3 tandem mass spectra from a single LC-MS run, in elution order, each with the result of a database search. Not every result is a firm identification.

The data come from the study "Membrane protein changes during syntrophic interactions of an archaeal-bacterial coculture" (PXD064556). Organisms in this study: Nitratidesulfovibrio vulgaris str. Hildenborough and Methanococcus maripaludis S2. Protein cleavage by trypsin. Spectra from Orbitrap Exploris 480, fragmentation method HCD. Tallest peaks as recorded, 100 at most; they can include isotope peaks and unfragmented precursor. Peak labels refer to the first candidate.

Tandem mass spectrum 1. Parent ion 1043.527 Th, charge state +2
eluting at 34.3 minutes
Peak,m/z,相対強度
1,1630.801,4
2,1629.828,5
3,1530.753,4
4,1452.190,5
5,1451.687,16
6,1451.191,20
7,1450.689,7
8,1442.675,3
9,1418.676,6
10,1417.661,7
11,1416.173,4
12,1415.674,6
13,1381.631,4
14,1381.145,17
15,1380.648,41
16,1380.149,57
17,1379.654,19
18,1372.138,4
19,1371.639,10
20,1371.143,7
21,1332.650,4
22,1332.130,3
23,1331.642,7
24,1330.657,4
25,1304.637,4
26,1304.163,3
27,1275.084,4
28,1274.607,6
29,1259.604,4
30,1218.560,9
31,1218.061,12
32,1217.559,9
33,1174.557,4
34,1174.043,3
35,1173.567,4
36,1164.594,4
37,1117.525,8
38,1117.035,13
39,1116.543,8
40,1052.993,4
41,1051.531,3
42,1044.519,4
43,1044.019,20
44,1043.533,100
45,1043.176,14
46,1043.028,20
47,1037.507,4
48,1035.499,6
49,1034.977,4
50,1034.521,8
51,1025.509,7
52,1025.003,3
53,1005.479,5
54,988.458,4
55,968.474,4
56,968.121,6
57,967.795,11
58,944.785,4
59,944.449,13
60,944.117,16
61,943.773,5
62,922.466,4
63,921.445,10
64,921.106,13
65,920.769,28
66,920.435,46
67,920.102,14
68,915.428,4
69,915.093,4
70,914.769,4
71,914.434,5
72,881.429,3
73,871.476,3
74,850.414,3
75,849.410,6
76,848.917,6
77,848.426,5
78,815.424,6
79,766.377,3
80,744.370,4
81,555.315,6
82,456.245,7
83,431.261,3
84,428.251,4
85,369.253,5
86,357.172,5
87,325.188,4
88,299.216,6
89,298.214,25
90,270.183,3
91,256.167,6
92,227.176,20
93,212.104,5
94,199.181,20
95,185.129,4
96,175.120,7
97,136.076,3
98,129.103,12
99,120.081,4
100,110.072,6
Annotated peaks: imm(H) 110.072; imm(F) 120.081; y1-18 129.103; b4 357.172; a5 428.251; y4 431.261; b5 456.245; b6 555.315; y15^2+ 815.424; p-17^2+ 1034.521; y9 1035.499; p^2+ 1043.028; p^2+ 13C 1043.533; b12 1164.594; y11 1259.604; y13 1417.661; y13 13C 1418.676; y14 1530.753; y15 1629.828
Likeliest peptide: ADLGVVISASHNPFMDNGIK with an M+1 precursor (good, 90%)
PTMs: none
Share of listed intensity explained: 23%
Protein: Phosphoglucosamine mutase (glmM, Q72CK1)
Species: Nitratidesulfovibrio vulgaris

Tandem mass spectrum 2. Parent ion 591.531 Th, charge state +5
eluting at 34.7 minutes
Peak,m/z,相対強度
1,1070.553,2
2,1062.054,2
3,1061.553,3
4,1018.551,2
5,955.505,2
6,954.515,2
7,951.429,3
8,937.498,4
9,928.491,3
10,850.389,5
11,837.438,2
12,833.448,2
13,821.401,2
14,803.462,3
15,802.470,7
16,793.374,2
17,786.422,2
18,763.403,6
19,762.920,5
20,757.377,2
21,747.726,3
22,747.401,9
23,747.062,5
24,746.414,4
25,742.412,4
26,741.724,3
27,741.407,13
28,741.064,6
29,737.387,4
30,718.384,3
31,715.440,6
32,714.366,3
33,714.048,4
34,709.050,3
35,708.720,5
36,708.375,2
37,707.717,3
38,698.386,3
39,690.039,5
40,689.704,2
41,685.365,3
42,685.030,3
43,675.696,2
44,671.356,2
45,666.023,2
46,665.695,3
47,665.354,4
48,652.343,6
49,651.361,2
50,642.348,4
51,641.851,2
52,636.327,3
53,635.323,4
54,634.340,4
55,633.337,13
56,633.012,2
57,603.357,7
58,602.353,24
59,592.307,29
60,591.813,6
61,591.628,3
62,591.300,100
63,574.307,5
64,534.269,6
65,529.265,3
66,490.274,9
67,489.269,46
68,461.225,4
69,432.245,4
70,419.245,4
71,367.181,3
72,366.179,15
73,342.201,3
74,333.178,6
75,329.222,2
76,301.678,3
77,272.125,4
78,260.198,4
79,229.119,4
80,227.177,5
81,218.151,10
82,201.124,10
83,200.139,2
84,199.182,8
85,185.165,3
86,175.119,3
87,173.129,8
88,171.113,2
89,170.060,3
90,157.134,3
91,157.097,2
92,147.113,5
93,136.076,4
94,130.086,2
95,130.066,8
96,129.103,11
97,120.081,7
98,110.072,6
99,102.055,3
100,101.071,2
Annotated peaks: imm(Q) 101.071; imm(E) 102.055; imm(H) 110.072; y1-18 129.103; y1-17 130.086; y1 147.113; int GV 157.097; int AV 171.113; int LL-28 199.182; y2-18 200.139; a2 201.124; y2 218.151; int LL 227.177; b2 229.119; int N(deam)GV 272.125; y6^2+ 301.678; y3 333.178; b3 366.179; b3 13C 367.181; y4 432.245; y5 489.269; y5 13C 490.274; b5 534.269; y6 602.353; y6 13C 603.357; b6 633.337; b6 13C 634.340; b12^2+ 641.851; y13-18^2+ 642.348; y13^2+ 651.361; b19^3+ 685.030; b19^3+ 13C 685.365; b13^2+ 698.386; y20^3+ 707.717; y7 715.440; b7 746.414; b21^3+ 747.062; b21^3+ 13C 747.401; b14^2+ 762.920; y8 802.470; b8 833.448
Likeliest peptide: VEHPAVLSLAQHLEKN(deam)GVEVSLLGVDAK (fair, 65%); else VEHPAVLSLAQHLEKNGVEVSLLGVDAK with an M+1 precursor (speculative, 15%)
The 1 Da shift has two readings: isotope or deamidation.

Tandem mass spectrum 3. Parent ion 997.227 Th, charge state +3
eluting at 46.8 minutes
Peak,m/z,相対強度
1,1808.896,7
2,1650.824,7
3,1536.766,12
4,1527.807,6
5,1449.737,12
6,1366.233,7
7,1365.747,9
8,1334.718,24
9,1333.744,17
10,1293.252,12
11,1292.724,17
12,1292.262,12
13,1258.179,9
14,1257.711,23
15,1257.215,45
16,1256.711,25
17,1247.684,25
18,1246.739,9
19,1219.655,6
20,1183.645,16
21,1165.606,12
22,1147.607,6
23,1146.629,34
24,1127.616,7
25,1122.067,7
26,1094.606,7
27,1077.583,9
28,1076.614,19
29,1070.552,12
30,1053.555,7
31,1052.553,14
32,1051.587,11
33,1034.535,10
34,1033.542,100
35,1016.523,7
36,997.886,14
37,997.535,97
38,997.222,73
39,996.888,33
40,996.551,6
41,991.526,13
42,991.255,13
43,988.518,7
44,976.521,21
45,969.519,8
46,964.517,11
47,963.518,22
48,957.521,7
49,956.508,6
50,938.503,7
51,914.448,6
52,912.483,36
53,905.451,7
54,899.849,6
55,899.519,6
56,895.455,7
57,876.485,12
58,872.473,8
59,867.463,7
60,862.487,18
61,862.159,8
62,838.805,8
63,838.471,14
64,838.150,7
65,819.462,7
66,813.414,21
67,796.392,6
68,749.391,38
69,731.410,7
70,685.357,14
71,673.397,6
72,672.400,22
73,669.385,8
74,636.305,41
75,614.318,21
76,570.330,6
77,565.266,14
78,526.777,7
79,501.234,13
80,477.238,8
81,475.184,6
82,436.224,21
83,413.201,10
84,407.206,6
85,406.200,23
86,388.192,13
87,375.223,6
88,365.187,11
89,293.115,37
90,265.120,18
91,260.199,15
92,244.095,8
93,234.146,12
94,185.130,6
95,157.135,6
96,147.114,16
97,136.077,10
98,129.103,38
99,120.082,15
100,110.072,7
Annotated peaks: imm(F) 120.082; y1-18 129.103; imm(Y) 136.077; y1 147.114; y2 260.199; a2 265.120; b2 293.115; y3 375.223; b3-18 388.192; b3 406.200; b3 13C 407.206; b4 477.238; y6 672.400; y6 13C 673.397; y7 819.462; y17-17^2+ 872.473; y8 876.485; y26^3+ 899.519; y26^3+ 13C 899.849; b8-18 912.483; y9 963.518; y9 13C 964.517; b9-18 969.519; p^3+ 996.888; p^3+ 13C 997.222; y10 1076.614; y24^2+ 1256.711; y24^2+ 13C 1257.215; y24^2+ 13C2 1257.711; b24^2+ 1258.179; y13 1333.744; b14 1527.807
Likeliest peptide: EYIAPIDKGIQDALKSGILSGFPTVDIK with an M+1 precursor (fair, 65%); else EYIAPIDKGIQ(deam)DALKSGILSGFPTVDIK (speculative, 35%)
The 1 Da shift has two readings: isotope or deamidation.
Protein: Elongation factor G (fusA, Q72CI3)
Species: Nitratidesulfovibrio vulgaris